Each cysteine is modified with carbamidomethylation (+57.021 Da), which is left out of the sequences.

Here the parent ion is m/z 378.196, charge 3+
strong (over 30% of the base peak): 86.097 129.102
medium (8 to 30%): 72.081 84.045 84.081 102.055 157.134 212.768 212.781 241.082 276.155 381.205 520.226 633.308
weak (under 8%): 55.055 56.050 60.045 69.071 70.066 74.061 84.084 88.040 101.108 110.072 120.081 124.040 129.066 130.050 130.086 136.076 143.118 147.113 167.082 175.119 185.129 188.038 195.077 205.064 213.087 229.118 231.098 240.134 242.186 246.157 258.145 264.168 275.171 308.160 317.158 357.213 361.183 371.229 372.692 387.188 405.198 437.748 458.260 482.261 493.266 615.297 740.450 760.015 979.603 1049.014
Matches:
#1 EELKLDEEK (99%)
Formula: C48H81N11O20; Share of listed intensity explained: 71%; Bonds covered: 7 of 8; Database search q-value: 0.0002; Source protein: Aminopeptidase 2 (CNAG_04009, J9VLP9); Residues: 157-165
Peaks accounted for:
m/z 74.061: y1^2+
m/z 84.045: imm E-18
m/z 84.081: imm K-17
m/z 86.097: imm L/I
m/z 88.040: imm D
m/z 101.108: imm K
m/z 102.055: a1
m/z 129.102: y1-18
m/z 130.086: y1-17
m/z 147.113: y1
m/z 229.118: int(LD)
m/z 231.098: a2
m/z 241.082: b2-18
m/z 242.186: int(LK)
m/z 258.145: y2-18
m/z 276.155: y2
m/z 317.158: y5^2+
m/z 357.213: int(KLD)
m/z 371.229: int(ELK)
m/z 372.692: y6-17^2+
m/z 381.205: y6^2+
m/z 387.188: y3-18
m/z 405.198: y3
m/z 437.748: y7^2+
m/z 482.261: b4-18
m/z 493.266: y8-18^2+
m/z 520.226: y4
m/z 615.297: y5-18
m/z 633.308: y5

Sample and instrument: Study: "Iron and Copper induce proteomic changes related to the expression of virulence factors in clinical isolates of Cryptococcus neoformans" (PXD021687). Origin (species): Cryptococcus neoformans VNI. Experimental condition: strain: clinical isolate 2807 (VNI); material: cytoplasmic protein extract of yeast cells; medium: minimal medium. Proteins were subjected to digestion with trypsin. Mass spectrometer: Q Exactive HF.